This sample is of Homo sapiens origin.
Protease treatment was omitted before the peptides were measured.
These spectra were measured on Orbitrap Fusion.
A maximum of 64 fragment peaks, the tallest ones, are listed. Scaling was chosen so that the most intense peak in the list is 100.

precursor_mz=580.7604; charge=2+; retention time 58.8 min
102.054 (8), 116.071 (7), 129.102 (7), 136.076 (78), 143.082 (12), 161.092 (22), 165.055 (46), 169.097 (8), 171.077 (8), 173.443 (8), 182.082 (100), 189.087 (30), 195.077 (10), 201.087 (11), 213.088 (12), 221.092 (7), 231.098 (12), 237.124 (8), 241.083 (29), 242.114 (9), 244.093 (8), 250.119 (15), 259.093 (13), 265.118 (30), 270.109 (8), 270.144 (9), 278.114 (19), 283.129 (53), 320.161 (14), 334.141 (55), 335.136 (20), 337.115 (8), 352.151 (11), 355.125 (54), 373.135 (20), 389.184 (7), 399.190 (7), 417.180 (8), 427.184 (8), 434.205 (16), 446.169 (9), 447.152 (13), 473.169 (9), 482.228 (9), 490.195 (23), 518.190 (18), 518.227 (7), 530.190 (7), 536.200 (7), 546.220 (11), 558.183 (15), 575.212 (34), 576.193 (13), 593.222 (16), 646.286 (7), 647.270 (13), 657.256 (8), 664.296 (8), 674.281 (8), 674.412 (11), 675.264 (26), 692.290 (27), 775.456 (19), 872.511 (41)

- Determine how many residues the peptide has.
  Number of residues: 10.

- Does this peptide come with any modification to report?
  Nope.

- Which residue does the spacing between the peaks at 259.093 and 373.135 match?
  They sit 114.042 apart, and that matches asparagine (N) (residue mass 114.043).

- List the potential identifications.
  {"EENYGVVSTY": "99%"}

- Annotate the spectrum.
  * 102.054 = a_1
* 136.076 = immonium Y
* 161.092 = int. ST-CO
* 171.077 = int. ST-H2O
* 182.082 = y_1
* 189.087 = int. ST
* 221.092 = int. YG
* 231.098 = a_2
* 241.083 = b_2-H2O
* 244.093 = int. EN
* 250.119 = int. NY-CO
* 259.093 = b_2
* 265.118 = y_2-H2O
* 278.114 = int. NY
* 283.129 = y_2
* 320.161 = int. YGV
* 335.136 = int. NYG
* 352.151 = y_3-H2O
* 355.125 = b_3-H2O
* 373.135 = b_3
* 434.205 = int. NYGV
* 518.190 = b_4-H2O
* 536.200 = b_4
* 575.212 = b_5-H2O
* 576.193 = b_5-NH3
* 593.222 = b_5
* 664.296 = a_6
* 674.281 = b_6-H2O
* 675.264 = b_6-NH3
* 692.290 = b_6

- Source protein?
  Ataxin-2 (ATXN2, Q99700), residues 406 to 415.

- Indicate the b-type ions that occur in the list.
  b2, b3, b4, b5 and b6.

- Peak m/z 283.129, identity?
  The ion at m/z 283.129 is y_2, corresponding to the last 2 residues (TY), charge 1+.